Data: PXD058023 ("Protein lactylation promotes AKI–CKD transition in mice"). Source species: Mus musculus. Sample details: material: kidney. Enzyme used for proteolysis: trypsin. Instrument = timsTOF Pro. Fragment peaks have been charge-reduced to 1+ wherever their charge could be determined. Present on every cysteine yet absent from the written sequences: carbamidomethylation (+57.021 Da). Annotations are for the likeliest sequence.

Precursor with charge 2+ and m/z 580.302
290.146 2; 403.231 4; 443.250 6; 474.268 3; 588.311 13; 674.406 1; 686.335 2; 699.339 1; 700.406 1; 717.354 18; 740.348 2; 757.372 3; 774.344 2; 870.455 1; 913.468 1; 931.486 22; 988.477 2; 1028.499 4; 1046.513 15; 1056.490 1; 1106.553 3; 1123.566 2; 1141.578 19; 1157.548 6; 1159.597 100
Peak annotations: 290.146 [y2], 403.231 [y3], 474.268 [y4], 588.311 [y5], 717.354 [y6], 931.486 [y7], 1046.513 [y8], 443.250 [b3], 686.335 [b5], 757.372 [b6], 870.455 [b7], 699.339 [y6-H2O], 913.468 [y7-H2O], 1028.499 [y8-H2O], 740.348 [b6-NH3], 1159.597 [precursor]
Proposed peptide: LDK(+86.04)ENAIDR
Confidence: 45%
Other possibilities: LDK(+86.04)ENALDR, probability 45%
These differ only by I and L, which have the same mass.